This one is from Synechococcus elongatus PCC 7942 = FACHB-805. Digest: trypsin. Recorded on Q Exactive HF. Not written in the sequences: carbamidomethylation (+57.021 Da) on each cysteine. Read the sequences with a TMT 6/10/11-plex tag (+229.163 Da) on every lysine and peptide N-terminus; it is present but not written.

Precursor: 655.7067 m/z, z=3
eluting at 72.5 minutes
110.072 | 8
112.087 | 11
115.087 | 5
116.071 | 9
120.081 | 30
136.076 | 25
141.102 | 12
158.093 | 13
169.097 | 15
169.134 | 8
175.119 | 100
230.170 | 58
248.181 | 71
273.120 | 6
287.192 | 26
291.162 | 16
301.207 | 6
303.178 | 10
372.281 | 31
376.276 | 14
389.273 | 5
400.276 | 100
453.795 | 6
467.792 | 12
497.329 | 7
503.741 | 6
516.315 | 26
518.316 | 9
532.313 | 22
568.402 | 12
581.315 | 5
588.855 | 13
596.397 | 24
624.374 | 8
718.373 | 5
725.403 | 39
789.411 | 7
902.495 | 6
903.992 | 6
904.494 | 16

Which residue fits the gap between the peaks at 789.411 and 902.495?
The observed gap, 113.084, agrees with the residue mass of leucine or isoleucine (L/I), 113.084.

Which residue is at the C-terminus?
Arginine, R.

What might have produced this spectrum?
#1 AKFEELASDLIDR: very high, 99%

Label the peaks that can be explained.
[(112.087, "imm(R-NH3)"), (120.081, "imm(F)"), (158.093, "y1-NH3"), (175.119, "y1"), (230.170, "tag ion"), (273.120, "y2-NH3"), (301.207, "b1"), (467.792, "b4^2+"), (516.315, "y4"), (532.313, "b5^2+"), (588.855, "b6^2+"), (624.374, "b7^2+"), (718.373, "y6"), (725.403, "b9^2+"), (789.411, "y7"), (902.495, "y8")]

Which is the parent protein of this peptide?
Chaperone protein dnaK2 (dnaK2, P50021), residues 297 to 309; number of other genes with the same peptide: 2.

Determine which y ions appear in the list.
y1, y4, y6, y7 and y8.

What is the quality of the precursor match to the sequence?
The mass error is -0.1 ppm, as the calculated m/z is 655.7068.

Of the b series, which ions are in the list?
b1, b4, b5, b6, b7 and b9.